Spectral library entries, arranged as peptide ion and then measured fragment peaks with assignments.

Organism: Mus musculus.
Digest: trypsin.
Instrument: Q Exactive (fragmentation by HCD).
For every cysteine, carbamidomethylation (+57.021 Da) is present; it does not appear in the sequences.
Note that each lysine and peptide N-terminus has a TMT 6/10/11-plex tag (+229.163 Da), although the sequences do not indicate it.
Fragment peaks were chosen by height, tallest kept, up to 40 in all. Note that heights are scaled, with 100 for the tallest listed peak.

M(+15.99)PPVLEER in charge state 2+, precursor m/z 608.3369
102.056 7 imm(E)
110.072 22
112.087 5 imm(R-NH3)
116.071 8
158.093 15 y1-NH3
169.134 7
175.119 64 y1
176.160 9
186.153 6
188.160 9
197.129 6
230.170 94 intact tag
243.135 6
269.125 7
285.213 36
287.135 10 y2-NH3
292.194 8
294.182 10 int. PPV
304.162 72 y2
313.208 42
376.276 7
377.206 18 b1
407.266 12 int. PPVL
451.772 9
536.308 12 int. PPVLE
576.335 100 precursor-CH4SO++
578.386 8
606.382 28 b4-CH4SO
665.350 7 int. PPVLEE
719.465 12 b5-CH4SO
740.395 8
742.409 9 y6
822.440 8 y7-NH3
837.444 5
839.464 36 y7
848.510 14 b6-CH4SO
922.497 6
993.537 10
994.536 17
996.544 19
Confidence: 99%

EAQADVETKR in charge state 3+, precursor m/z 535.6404
102.056 10 imm(E)
116.071 10
142.086 14
144.102 22
146.081 7
158.118 100
160.097 8
170.118 14
172.133 7
175.119 34 y1
184.133 12
186.076 7
188.128 93
200.128 8
202.144 11
206.139 10
216.123 8
218.139 9
230.170 63 intact tag
244.155 10
274.165 45
299.062 24
317.217 19 y3++
331.219 14 a1
347.218 14
359.213 24 b1
375.249 27
376.276 10
430.251 14 b2
431.272 100 y5++
447.277 8
453.267 14
558.309 25 b3
623.853 12 y9++
629.346 9 b4
702.350 9
724.392 15
724.892 16
725.396 18
744.373 53 b5
Confidence: 99%

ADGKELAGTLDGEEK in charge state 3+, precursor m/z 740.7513
176.160 9
188.160 11
230.170 100 intact tag
246.156 5
273.213 7 a1
299.062 6
301.208 12 b1
376.276 43 y1
416.235 52 b2
463.309 6
466.285 13
480.282 34 b5++
487.308 6 y2-H2O
505.319 20 y2
522.827 13
536.825 19 b6++
558.346 7
572.343 18 b7++
600.853 11 b8++
601.356 11 b8++ isotope
629.368 6
637.380 11
642.372 8 b9-H2O++
642.873 9 b9-H2O++ isotope
651.377 8 b9++
651.879 10 b9++ isotope
691.383 58 y4
708.886 5
735.415 8
742.405 15
765.432 18 b11++
765.934 22 b11++ isotope
806.409 15 y5
903.007 11 y13++
919.494 7 y6
1023.554 6
1032.059 10
1032.560 19
1077.562 8 y8
1148.602 6 y9
Confidence: 99%

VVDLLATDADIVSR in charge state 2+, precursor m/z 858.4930
112.087 4 imm(R-NH3)
120.081 4
158.093 9 y1-NH3
173.150 3
175.119 24 y1
176.160 5
186.153 5
188.160 8
230.170 100 intact tag
245.125 12 y2-NH3
262.151 6 y2
300.156 4 int. ADI
301.244 37 a1
329.239 54 b1
344.193 4 y3-NH3
361.220 5 y3
385.255 4
400.312 5 a2
403.146 5 int. TDAD
428.307 18 b2
474.304 68 y4
543.334 80 b3
656.419 30 b4
660.368 35 y6
769.502 18 b5
840.540 12 b6
876.442 4 y8
947.480 8 y9
1056.615 6 b8
1060.563 5 y10
1173.649 11 y11
1174.651 13 y11 isotope
1242.681 6 b10
1243.683 8 b10 isotope
1288.676 4 y12
1289.679 5 y12 isotope
1387.745 6 y13
1388.746 8 y13 isotope
1559.853 4
1560.858 5
Confidence: 99%